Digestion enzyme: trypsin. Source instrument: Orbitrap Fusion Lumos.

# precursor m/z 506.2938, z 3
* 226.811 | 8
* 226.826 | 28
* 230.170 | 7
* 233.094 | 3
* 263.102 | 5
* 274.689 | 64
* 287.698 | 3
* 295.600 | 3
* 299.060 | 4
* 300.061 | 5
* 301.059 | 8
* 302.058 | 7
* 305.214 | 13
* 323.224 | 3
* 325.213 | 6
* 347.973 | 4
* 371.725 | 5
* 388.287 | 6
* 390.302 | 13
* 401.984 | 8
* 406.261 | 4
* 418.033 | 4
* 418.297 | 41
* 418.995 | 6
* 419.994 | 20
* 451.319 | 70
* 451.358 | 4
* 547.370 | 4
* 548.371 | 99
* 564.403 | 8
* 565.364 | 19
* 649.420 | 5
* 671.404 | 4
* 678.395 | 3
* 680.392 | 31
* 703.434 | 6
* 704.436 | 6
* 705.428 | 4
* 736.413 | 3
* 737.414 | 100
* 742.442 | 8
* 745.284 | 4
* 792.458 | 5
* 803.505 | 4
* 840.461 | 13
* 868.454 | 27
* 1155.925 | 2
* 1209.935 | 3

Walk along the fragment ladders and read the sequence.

The precursor m/z of 506.2938 at charge 3+ translates to a neutral mass of 1515.860 Da.

y-ion series, C-terminus onward, starting at 19.018 (water plus a proton):
y1 451.319: +432.301 = K(+304.21)
y2 548.371: +97.052 = P
y3 649.420: +101.049 = T
End of the y ladder to MH+: 867.45 = a gap, left open

b ladder (N-terminus first), start = proton (1.007):
b1 418.297: +417.290 = L/I with the terminal +304.21
b2 565.364: +147.067 = F
b3 680.392: +115.028 = D
b4 737.414: +57.022 = G
b5 868.454: +131.040 = M
Final b -> MH+ less water: 630.40 = a gap, left open

Assigned peptide (tmtpro)-LFDGMTPK(tmtpro), theoretical mass 1515.862 Da. The ladders do not distinguish L from I.

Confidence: confident, 99%
Explained peaks:
int(MT) 233.094
int(FD) 263.102
y(2)(2+) 274.689
whole tag 305.214
y(3)(2+) 325.213
a(1) 390.302
b(1) 418.297
y(1) 451.319
y(2) 548.371
b(2) 565.364
y(3) 649.420
b(3) 680.392
b(4) 737.414
a(5) 840.461
b(5) 868.454